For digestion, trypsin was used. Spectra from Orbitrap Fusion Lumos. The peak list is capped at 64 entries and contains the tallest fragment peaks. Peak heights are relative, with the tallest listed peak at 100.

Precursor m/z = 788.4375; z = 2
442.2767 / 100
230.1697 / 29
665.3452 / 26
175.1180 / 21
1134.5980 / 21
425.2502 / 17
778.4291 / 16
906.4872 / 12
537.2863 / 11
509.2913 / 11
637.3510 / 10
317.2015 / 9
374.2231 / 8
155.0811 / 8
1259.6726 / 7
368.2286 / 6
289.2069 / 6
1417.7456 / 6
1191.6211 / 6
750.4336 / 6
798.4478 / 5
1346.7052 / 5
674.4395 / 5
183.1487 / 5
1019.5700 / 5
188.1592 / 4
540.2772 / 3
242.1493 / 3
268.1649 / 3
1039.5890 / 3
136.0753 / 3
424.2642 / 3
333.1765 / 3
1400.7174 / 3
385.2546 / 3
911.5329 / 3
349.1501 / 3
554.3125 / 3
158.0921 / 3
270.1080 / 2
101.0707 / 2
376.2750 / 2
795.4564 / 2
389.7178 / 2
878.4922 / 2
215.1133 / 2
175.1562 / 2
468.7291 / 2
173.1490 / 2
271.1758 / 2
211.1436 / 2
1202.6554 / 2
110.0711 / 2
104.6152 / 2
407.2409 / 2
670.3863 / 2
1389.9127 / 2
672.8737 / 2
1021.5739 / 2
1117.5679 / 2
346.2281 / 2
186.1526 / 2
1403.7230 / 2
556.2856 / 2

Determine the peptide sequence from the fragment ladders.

Neutral mass 1574.860 Da (precursor m/z 788.4375, 2+).

From a start of water plus a proton (19.018), the y ions read from the C-terminal end:
y1 175.1180: +156.1002 = R
y3 385.2546: +210.1366 = a gap that may be L/I + P (this step gives no order)
y4 442.2767: +57.0221 = G
y6 670.3863: +228.1096 = a gap that may be D + L/I, or E + V, or M + P (this step gives no order)
y7 798.4478: +128.0615 = Q
y8 911.5329: +113.0851 = L/I
y9 1039.5890: +128.0561 = Q
y10 1202.6554: +163.0664 = Y
y11 1259.6726: +57.0172 = G
The gap from the last y ion to the whole peptide (MH+) is 316.20, which corresponds to S with the terminal +229.16

b series read N-terminus first; origin at a proton (1.007):
b1 317.2015: +316.1942 = S with the terminal +229.16
b2 374.2231: +57.0216 = G
b3 537.2863: +163.0632 = Y
b4 665.3452: +128.0589 = Q
b5 778.4291: +113.0839 = L/I
b6 906.4872: +128.0581 = Q
b7 1019.5700: +113.0828 = L/I
b8 1134.5980: +115.0280 = D
b9 1191.6211: +57.0231 = G
From the final b ion to the full peptide (MH+, water subtracted): 366.24 = an open gap

That gives (+229.16)-SGYQLQLDG[gap 210.1366]R; these steps do not settle the rest. Any L could be I.

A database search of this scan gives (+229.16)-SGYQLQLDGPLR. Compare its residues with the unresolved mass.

The gap of 210.1366 is PL, calculated 210.137.
Whole peptide: calculated 1574.862 Da, measured 1574.860.

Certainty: 0.99
Fragment annotation:
y4+: 442.2767
tag ion: 230.1697
b4+: 665.3452
y1+: 175.1180
b8+: 1134.5980
y4-NH3+: 425.2502
b5+: 778.4291
b6+: 906.4872
b3+: 537.2863
a3+: 509.2913
a4+: 637.3510
b1+: 317.2015
b2+: 374.2231
internal GP: 155.0811
y11+: 1259.6726
y3-NH3+: 368.2286
a1+: 289.2069
b9+: 1191.6211
a5+: 750.4336
y7+: 798.4478
internal PL-CO: 183.1487
b7+: 1019.5700
y5-NH3+: 540.2772
internal QL: 242.1493
internal GPL: 268.1649
y9+: 1039.5890
imm. Y: 136.0753
y4-H2O+: 424.2642
y3+: 385.2546
y8+: 911.5329
internal GYQ: 349.1501
y1-NH3+: 158.0921
internal DGP: 270.1080
imm. Q: 101.0707
a6+: 878.4922
y2-NH3+: 271.1758
internal PL: 211.1436
y10+: 1202.6554
y6+: 670.3863
y9-H2O+: 1021.5739
b8-NH3+: 1117.5679
a2+: 346.2281